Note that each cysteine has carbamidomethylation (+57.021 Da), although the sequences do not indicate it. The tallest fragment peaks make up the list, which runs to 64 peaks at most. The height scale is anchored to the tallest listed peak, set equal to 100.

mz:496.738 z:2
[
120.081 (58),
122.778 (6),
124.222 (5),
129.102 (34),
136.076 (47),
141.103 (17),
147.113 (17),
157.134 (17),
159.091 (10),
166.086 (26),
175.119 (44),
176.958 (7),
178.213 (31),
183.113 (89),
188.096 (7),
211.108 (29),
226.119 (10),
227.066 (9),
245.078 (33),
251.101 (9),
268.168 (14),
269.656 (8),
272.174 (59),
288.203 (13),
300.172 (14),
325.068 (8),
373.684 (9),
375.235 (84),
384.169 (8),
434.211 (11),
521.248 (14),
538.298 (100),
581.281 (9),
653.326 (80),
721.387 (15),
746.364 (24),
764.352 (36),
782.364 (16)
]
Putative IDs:
1. (pyro)-QVEDYSLR (very high, 99%)
PTMs: cyclisation to pyroglutamate on the N-terminus | Matched intensity: 58% | Protein's organism: Trichoplusia ni | Residues whose order the peaks leave open: Q1-V2
Marked peaks:
136.076 → imm(Y)
175.119 → y1
183.113 → a2
211.108 → b2
227.066 → internal ED-H2O
245.078 → internal ED
251.101 → internal YS
269.656 → y4^2
288.203 → y2
375.235 → y3
538.298 → y4
653.326 → y5
764.352 → y6-H2O
782.364 → y6

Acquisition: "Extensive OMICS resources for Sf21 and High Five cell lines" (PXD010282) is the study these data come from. The study covers Spodoptera frugiperda and Trichoplusia ni. Conditions of this sample: strain: High Five; material: cells; extract: tryptic peptides, high pH reversed-phase prefractionated; method: MaxQuant Andromeda peak list, HCD FTMS. Digestion enzyme: trypsin. The software merged each recognised isotope cluster into one peak at charge 1.